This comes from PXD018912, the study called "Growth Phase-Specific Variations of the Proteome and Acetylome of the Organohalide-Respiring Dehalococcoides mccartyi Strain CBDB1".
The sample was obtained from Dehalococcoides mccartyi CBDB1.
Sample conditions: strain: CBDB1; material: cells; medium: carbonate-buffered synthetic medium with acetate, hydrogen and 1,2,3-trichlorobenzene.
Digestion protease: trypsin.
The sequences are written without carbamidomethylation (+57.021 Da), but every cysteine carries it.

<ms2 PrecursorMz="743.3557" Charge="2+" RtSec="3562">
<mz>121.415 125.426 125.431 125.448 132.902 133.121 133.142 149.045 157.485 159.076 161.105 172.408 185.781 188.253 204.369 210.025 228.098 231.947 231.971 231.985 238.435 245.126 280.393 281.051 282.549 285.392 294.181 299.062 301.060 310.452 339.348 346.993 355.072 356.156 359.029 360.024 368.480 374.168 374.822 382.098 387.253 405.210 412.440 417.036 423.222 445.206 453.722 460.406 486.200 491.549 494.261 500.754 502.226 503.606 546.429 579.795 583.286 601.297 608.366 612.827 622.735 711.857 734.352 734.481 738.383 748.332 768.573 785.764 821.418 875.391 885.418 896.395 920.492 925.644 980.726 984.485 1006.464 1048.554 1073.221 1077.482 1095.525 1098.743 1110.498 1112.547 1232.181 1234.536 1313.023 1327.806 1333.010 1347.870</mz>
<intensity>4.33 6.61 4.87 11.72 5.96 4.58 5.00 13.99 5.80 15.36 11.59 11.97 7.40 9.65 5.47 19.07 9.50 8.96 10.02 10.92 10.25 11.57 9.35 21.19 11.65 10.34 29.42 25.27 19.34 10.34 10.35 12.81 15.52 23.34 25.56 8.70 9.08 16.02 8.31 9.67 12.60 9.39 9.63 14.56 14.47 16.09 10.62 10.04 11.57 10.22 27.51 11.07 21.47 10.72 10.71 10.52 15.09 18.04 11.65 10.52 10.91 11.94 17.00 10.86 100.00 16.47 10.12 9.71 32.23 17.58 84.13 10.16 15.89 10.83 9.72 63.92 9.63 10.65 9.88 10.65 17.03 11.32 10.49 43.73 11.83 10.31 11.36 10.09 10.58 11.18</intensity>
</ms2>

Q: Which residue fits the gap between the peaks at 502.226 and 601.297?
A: Here the gap is 99.071, a match for valine (V) with its residue mass of 99.068.

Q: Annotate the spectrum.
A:
ion	m/z
y2	294.18
y3	423.22
y4	494.26
y6	738.38
y7	885.42
y8	984.49
y9	1112.55
b2	159.08
b4	374.17
b5	502.23
b6	601.30
b7	748.33
y3-H2O	405.21
y7-CH4SO	821.42
y8-CH4SO	920.49
y9-CH4SO	1048.55
y9-NH3	1095.53
b3-H2O	228.10
b4-H2O	356.16
b6-H2O	583.29
p-H2O^2	734.35
PFAE internal	445.21

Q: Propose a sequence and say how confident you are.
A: TGSQQVM(ox)PFAEFK
Confidence in the match: 99%
Close rivals: none found

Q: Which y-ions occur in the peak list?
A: y2, y3, y4, y6, y7, y8 and y9.

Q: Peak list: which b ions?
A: b2, b4, b5, b6 and b7.

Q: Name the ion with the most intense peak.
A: m/z 738.383 is y6: the last 6 residues (PFAEFK), charge 1+.

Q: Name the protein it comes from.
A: Threonine--tRNA ligase (thrS, Q3ZXB5), residues 556 to 568.